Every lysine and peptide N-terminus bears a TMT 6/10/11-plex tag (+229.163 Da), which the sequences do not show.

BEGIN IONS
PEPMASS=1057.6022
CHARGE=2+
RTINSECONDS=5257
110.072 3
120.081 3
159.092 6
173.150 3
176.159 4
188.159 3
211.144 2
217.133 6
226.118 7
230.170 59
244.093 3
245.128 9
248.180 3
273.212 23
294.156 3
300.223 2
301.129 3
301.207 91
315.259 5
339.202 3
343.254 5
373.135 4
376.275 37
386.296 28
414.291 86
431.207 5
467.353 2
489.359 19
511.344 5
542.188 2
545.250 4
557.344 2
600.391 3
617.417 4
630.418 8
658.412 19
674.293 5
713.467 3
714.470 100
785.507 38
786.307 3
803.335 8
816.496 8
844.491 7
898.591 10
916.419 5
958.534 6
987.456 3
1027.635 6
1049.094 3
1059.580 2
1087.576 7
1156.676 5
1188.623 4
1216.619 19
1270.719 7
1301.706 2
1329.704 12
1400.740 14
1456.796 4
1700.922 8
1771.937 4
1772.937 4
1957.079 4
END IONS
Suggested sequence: ALPFWNEEIAPQIK (very high, 99%)
Molecular formula: C95[13C]8H158N20[15N]2O25
Precursor error: -3.7 ppm
Cleavages seen: 13 of 13
Organism: Equus caballus
Order taken from the database: none
Explained peaks: 714.470: y4, 301.207: b1, 414.291: b2, 230.170: tag ion, 785.507: y5, 376.275: y1, 386.296: a2, 273.212: a1, 658.412: b4, 489.359: y2, 1216.619: b8, 1400.740: b10, 1329.704: b9, 898.591: y6, 245.128: internal-PF, 816.496: a5, 630.418: a4, 1700.922: y12, 803.335: internal-PFWNEE, 1087.576: b7, 844.491: b5, 226.118: internal-PQ, 1270.719: y9, 1027.635: y7, 958.534: b6, 217.133: internal-PF-CO, 159.092: imm. W, 511.344: b3, 674.293: internal-PFWNE, 1156.676: y8, 431.207: internal-PFW, 1188.623: a8, 545.250: internal-PFWN, 1456.796: y10, 373.135: internal-NEE, 617.417: y3, 244.093: internal-NE, 1049.094: p-NH3++, 339.202: internal-PQI, 301.129: internal-WN, 600.391: y3-NH3, 120.081: imm. F, 1301.706: a9, 1059.580: a7, 211.144: internal-LP

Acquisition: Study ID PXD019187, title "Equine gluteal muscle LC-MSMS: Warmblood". Organism: Equus caballus. Digestion: trypsin. Instrument for these spectra: Q Exactive HF.